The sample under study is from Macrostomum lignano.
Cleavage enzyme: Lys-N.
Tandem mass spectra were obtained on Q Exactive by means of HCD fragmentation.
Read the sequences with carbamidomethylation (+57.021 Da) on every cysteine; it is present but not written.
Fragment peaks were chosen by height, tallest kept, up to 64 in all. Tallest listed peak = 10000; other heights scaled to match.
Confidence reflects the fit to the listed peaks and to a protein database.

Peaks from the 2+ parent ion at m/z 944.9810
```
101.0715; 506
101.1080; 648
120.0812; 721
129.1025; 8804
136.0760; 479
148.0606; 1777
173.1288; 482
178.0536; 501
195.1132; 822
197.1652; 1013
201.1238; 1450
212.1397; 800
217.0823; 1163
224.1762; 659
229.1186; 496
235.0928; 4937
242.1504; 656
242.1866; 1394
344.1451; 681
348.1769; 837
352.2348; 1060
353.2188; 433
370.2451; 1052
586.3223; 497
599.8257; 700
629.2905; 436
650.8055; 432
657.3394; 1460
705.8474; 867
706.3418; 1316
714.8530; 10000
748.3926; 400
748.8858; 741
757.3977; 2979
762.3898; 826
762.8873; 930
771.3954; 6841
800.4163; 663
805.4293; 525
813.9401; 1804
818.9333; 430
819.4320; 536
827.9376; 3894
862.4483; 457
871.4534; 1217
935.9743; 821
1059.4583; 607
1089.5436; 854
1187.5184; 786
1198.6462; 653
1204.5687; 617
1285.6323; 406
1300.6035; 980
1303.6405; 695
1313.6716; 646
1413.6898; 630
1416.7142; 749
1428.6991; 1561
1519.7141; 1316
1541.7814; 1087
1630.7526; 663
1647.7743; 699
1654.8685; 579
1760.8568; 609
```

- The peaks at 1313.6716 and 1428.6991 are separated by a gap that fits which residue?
  Delta = 115.0275; match: aspartate (D) (residue mass 115.0269).

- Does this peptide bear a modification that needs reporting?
  No reportable modification.

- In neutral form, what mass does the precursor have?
  Subtract 1.00728 from the m/z and multiply the result by 2: 1887.947 Da.

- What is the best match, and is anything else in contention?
  KLQSEVDRLEDDLLSE (99%)

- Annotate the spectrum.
  101.0715 [imm Q], 101.1080 [a1], 148.0606 [y1], 173.1288 [int. LS-28], 201.1238 [int. LS], 217.0823 [y2-18], 224.1762 [b2-18], 229.1186 [int. EV], 235.0928 [y2], 242.1504 [int. LQ], 242.1866 [b2], 344.1451 [int. EVD], 348.1769 [y3], 352.2348 [b3-18], 353.2188 [b3-17], 370.2451 [b3], 586.3223 [b5], 599.8257 [b10^2], 657.3394 [b11^2], 705.8474 [b12-18^2], 706.3418 [b12-17^2], 714.8530 [b12^2], 762.3898 [b13-18^2], 762.8873 [b13-17^2], 771.3954 [b13^2], 800.4163 [b7], 818.9333 [b14-18^2], 819.4320 [b14-18^2 isotope], 827.9376 [b14^2], 862.4483 [b15-18^2], 871.4534 [b15^2], 935.9743 [p-18^2], 1089.5436 [y9], 1198.6462 [b10], 1204.5687 [y10], 1285.6323 [y11-18], 1303.6405 [y11], 1313.6716 [b11], 1428.6991 [b12], 1519.7141 [y13], 1541.7814 [b13], 1630.7526 [y14-17], 1647.7743 [y14], 1654.8685 [b14], 1760.8568 [y15]

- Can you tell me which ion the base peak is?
  Peak at m/z 714.8530, assigned b12^2: the first 12 residues (KLQSEVDRLEDD), charge 2+.